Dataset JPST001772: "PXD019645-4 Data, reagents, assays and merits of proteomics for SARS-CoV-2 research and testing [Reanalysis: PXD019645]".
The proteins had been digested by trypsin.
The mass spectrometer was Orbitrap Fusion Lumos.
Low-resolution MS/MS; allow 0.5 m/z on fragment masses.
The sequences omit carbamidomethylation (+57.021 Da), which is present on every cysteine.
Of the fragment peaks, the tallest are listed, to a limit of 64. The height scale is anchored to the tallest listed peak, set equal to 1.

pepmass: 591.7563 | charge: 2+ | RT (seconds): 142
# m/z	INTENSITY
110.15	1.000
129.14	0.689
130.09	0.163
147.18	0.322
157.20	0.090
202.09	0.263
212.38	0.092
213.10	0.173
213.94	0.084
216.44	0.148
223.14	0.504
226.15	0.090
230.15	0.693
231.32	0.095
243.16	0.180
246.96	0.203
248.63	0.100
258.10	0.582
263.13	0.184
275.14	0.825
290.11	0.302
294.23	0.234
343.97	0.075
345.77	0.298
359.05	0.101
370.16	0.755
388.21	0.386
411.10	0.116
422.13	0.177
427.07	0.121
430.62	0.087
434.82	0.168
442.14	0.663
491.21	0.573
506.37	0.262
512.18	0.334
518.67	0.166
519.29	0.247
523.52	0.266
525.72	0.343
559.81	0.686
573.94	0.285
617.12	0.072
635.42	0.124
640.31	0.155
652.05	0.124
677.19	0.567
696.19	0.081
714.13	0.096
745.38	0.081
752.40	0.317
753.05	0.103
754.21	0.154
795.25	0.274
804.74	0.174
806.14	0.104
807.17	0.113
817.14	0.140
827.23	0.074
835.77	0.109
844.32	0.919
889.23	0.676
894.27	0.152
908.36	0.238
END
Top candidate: HHLCEPDM(+15.99)K (firm, 99%)
PTMs: oxidation on M8 | Chemical formula: C48H75N15O16S2 | Intensity explained: 32% | Order not fixed by the main ion series: P6-D7
Identified fragments:
m/z 147.18: y1 +K
m/z 294.23: y2 +M(+15.99)
m/z 506.37: y4 +PD
m/z 635.42: y5 +E
m/z 795.25: y6 +C
m/z 908.36: y7 +L
m/z 523.52: y8^2 +H
m/z 275.14: b2 +HH
m/z 388.21: b3 +L
m/z 677.19: b5 +CE
m/z 889.23: b7 +PD
m/z 129.14: y1-18
m/z 617.12: y5-18
m/z 370.16: b3-18